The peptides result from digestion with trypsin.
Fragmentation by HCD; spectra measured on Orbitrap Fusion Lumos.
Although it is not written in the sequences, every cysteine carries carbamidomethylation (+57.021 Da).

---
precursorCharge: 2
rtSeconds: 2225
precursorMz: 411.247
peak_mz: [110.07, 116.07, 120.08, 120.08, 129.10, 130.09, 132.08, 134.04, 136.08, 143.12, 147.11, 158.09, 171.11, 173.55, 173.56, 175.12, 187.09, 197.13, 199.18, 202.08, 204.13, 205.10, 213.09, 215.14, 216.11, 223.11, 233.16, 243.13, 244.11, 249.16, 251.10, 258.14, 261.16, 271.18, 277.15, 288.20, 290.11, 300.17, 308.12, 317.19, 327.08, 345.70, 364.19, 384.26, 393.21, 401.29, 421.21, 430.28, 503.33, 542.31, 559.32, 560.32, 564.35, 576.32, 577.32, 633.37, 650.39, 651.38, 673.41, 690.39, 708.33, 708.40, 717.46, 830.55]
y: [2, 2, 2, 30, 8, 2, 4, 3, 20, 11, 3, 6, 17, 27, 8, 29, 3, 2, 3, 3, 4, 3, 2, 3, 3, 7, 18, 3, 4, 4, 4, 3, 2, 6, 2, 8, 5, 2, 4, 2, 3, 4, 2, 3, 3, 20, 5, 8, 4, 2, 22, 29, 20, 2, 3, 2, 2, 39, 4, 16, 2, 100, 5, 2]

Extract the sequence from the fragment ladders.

The precursor sits at m/z 411.247 with charge 2+, so the neutral mass is 820.479 Da.

Starting from water plus a proton (19.018), the y series reads from the C-terminus:
y1 175.12: +156.10 = R
y2 288.20: +113.08 = L/I
y3 401.29: +113.09 = L/I
y4 564.35: +163.06 = Y
y5 651.38: +87.03 = S
y6 708.40: +57.02 = G
Difference between MH+ and the last y ion: 113.09 = L/I

Starting from a proton (1.007), the b series reads from the N-terminus:
b2 171.11: +170.10 = a gap that may be A + V, or G + L/I (this step gives no order)
b3 258.14: +87.03 = S
b4 421.21: +163.07 = Y
(MH+ - H2O) less the final b ion: 382.27 = a gap, left open

The peptide LGSYLIR is the match, with a theoretical mass of 820.481 Da. The masses do not tell L from I, so that choice is not read from the ladders.

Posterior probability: 0.99
Ion assignments: 708.40 [y6], 651.38 [y5], 175.12 [y1], 401.29 [y3], 136.08 [immonium Y], 564.35 [y4], 171.11 [b2], 690.39 [y6-H2O], 143.12 [a2], 288.20 [y2], 223.11 [internal-SY-CO], 271.18 [y2-NH3], 158.09 [y1-NH3], 421.21 [b4], 290.11 [internal-GSY-H2O], 249.16 [internal-YL-CO], 308.12 [internal-GSY], 251.10 [internal-SY], 345.70 [y6-H2O^2], 393.21 [a4], 258.14 [b3], 384.26 [y3-NH3], 277.15 [internal-YL], 364.19 [internal-SYL], 317.19 [y5-H2O^2], 633.37 [y5-H2O]